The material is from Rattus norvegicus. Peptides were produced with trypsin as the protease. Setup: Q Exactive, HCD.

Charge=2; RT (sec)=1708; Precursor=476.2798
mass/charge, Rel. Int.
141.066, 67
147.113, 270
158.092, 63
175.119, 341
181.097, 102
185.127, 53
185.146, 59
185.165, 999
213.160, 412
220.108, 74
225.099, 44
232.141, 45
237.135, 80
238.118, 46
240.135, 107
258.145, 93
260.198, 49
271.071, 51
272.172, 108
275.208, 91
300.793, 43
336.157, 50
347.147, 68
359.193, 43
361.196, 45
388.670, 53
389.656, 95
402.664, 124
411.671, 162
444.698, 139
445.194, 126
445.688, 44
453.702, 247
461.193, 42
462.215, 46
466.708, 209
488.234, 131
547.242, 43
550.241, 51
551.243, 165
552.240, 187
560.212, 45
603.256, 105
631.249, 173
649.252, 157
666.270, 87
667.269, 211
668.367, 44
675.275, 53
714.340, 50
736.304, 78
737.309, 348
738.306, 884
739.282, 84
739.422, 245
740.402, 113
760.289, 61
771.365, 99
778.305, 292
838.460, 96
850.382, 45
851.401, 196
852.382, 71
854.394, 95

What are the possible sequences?
IVAYTEKK (good)

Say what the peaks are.
147.113 [y1]; 185.165 [a2]; 213.160 [b2]; 275.208 [y2]; 336.157 [int(AYT)]; 359.193 [int(TEK)]; 361.196 [y6-H2O^2+]; 668.367 [y5]; 838.460 [y7]

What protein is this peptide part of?
Protein disulfide-isomerase A3 (Pdia3, P11598), residues 219 to 226.

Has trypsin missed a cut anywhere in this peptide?
1 (after K7).

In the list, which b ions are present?
b2.